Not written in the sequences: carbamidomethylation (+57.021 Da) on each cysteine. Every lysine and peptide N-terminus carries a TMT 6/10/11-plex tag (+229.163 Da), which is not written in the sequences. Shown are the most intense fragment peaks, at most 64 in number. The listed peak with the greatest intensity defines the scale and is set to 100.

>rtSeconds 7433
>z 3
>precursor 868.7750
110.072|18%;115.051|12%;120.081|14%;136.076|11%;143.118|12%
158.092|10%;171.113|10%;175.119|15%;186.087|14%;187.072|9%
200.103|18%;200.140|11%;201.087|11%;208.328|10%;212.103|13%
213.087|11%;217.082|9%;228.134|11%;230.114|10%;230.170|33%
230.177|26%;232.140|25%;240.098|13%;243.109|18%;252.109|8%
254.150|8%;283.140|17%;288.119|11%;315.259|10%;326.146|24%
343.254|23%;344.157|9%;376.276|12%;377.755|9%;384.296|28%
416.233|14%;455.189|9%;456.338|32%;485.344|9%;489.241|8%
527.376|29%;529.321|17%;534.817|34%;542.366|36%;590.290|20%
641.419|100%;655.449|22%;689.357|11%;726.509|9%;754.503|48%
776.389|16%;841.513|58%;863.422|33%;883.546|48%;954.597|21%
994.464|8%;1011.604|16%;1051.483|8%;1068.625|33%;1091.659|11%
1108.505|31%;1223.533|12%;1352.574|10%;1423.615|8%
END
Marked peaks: y1 +R at 175.119; y2 +G at 232.140; y4 +QE at 489.241; y5 +T at 590.290; y6 +V at 689.357; y7 +S at 776.389; y8 +S at 863.422; y9 +M at 994.464; y10 +G at 1051.483; y11 +G at 1108.505; y12 +D at 1223.533; y13 +E at 1352.574; y14 +A at 1423.615; b1 +I at 343.254; b2 +L at 456.338; b3 +A at 527.376; b4 +N at 641.419; b5 +L at 754.503; b6 +E at 883.546; b7 +Q at 1011.604; b8 +G at 1068.625; y1-NH3 at 158.092; y3-NH3 at 344.157; a1 at 315.259; a5 at 726.509; internal-GG at 115.051; internal-GL-CO at 143.118; internal-GL at 171.113; internal-AN at 186.087; internal-EG at 187.072; internal-NL-CO at 200.140; internal-AE at 201.087; internal-TQ-H2O at 212.103; internal-NL at 228.134; internal-TQ at 230.114; intact tag at 230.170
Matches:
1. ILANLEQGLAEDGGMSSVTQEGR, very high, 99%
PTMs: only the fixed ones | Chemical formula: C105[13C]4H183N30[15N]O40S | Calculated mass: 2603.3064 Da | Bond coverage: 21 of 22 | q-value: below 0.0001 | Neutral mass: 2603.303 Da

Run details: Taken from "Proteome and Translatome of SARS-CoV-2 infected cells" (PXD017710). The sample was sourced from Homo sapiens. Sample conditions: run type: fraction series; material: cells; fraction: 3. The protease here was trypsin. For these measurements the instrument was Q Exactive HF and fragmentation was done by HCD.